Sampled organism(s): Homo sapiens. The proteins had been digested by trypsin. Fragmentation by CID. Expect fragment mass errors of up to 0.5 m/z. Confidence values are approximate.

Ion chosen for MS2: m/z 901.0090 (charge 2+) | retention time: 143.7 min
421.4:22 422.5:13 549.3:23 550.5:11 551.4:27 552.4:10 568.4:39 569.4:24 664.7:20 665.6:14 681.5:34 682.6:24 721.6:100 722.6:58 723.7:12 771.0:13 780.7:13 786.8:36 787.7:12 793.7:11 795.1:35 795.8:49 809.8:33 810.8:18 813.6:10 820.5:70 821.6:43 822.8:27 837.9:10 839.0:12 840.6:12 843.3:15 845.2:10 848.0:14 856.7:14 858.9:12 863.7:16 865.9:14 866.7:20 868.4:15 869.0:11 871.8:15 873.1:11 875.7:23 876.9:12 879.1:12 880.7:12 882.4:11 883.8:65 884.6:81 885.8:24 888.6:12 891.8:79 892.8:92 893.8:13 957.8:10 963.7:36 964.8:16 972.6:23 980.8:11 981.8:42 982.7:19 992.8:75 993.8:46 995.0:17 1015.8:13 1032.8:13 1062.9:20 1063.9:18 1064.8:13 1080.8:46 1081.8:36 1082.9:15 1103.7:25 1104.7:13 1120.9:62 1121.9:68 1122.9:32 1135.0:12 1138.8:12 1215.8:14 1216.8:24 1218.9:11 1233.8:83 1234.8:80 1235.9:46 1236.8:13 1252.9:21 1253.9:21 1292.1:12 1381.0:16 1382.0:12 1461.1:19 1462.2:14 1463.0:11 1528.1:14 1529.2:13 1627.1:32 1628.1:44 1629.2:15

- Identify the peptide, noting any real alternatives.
  LVQNIIQTAVD[Carbamidomethyl]QFVR (highly likely, 90%)

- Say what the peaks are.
  721.6 y5; 1233.8 y10; 1234.8 y10 isotope; 891.8 y7; 992.8 y8; 820.5 y6; 1120.9 y9; 722.6 y5 isotope; 993.8 y8 isotope; 1080.8 b10; 821.6 y6 isotope; 981.8 b9; 568.4 b5; 1081.8 b10 isotope; 963.7 b9-H2O; 795.1 y13^2; 681.5 b6; 809.8 b7; 1627.1 b14; 551.4 b5-NH3; 1103.7 y9-NH3; 1216.8 y10-NH3; 549.3 y4; 421.4 y3; 1252.9 b11; 1062.9 b10-H2O; 664.7 b6-NH3; 982.7 b9 isotope; 1461.1 y12; 810.8 b7 isotope; 1381.0 b12; 1215.8 y10-H2O; 1462.2 y12 isotope; 1528.1 b13; 1104.7 y9-NH3 isotope; 1529.2 b13 isotope; 1382.0 b12 isotope; 552.4 b5-NH3 isotope